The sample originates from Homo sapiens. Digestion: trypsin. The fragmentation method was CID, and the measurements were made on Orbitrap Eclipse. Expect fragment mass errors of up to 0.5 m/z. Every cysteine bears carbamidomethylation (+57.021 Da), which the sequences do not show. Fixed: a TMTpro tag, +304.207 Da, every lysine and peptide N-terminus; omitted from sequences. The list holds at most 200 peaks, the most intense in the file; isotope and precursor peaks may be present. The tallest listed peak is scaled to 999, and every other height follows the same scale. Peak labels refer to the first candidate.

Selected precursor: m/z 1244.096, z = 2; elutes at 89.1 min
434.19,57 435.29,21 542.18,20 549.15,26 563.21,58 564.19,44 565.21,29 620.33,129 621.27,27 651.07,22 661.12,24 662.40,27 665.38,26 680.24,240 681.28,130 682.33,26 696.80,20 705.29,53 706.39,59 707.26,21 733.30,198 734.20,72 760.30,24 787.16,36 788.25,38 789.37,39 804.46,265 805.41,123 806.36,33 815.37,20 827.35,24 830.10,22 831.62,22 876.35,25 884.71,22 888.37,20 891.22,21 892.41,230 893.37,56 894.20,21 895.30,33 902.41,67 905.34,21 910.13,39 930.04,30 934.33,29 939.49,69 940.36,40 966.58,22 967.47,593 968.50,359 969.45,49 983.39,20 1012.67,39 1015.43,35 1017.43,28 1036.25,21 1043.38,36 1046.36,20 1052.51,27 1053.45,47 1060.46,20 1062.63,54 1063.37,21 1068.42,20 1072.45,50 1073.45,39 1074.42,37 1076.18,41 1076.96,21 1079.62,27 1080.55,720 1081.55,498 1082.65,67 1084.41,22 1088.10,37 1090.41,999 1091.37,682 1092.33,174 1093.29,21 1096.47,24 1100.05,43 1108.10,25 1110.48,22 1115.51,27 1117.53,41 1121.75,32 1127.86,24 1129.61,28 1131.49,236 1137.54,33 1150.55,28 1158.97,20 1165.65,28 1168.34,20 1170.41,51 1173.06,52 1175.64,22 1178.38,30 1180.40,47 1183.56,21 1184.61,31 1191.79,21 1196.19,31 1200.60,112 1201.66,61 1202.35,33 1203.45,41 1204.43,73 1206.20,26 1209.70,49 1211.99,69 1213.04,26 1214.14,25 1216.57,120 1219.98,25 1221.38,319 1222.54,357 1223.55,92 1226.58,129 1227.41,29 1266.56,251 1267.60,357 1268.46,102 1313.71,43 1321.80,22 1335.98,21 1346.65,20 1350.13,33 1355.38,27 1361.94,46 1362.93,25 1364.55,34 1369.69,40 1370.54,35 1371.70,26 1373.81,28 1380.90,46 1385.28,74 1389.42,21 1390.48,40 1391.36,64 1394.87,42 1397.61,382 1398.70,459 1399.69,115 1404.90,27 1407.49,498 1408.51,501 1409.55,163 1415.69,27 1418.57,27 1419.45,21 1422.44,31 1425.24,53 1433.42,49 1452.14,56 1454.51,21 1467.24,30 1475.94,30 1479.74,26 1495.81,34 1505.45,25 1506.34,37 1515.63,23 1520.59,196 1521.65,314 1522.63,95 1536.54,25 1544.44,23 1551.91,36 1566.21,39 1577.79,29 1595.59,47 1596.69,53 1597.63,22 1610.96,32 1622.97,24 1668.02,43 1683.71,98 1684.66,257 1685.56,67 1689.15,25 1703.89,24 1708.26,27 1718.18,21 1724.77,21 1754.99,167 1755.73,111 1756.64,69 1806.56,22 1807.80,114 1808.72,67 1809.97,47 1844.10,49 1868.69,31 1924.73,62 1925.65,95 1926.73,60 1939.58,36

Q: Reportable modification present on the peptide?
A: No, none.

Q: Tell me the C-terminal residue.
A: R = arginine.

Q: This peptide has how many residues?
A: Length: 19 residues.

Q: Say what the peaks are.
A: [(1090.41, "y10"), (1080.55, "b7"), (1091.37, "y10 M+1"), (967.47, "b6"), (1408.51, "y12 M+1"), (1081.55, "b7 M+1"), (1407.49, "y12"), (1397.61, "b9"), (968.50, "b6 M+1"), (1221.38, "y11"), (804.46, "b5"), (1266.56, "b8"), (680.24, "y6"), (892.41, "y8"), (733.30, "b4"), (1520.59, "y13"), (681.28, "y6 M+1"), (620.33, "b3"), (805.41, "b5 M+1"), (1807.80, "b13"), (1683.71, "y14"), (1204.43, "y11-NH3"), (734.20, "b4 M+1"), (1808.72, "b13 M+1"), (563.21, "b2"), (434.19, "b1"), (893.37, "y8 M+1"), (705.29, "a4"), (1072.45, "y10-H2O"), (1203.45, "y11-H2O"), (1390.48, "y12-NH3"), (1577.79, "b11-H2O"), (621.27, "b3 M+1"), (1052.51, "a7"), (549.15, "y5"), (435.29, "b1 M+1")]

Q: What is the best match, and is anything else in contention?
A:
1. EEGLAYIWMPTPDMSTEGR [0.99]

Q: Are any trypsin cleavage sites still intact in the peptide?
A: The peptide contains none.

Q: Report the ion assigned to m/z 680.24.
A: The peak at m/z 680.24 is assigned to y6, which represents the last 6 residues (MSTEGR), charge 1+.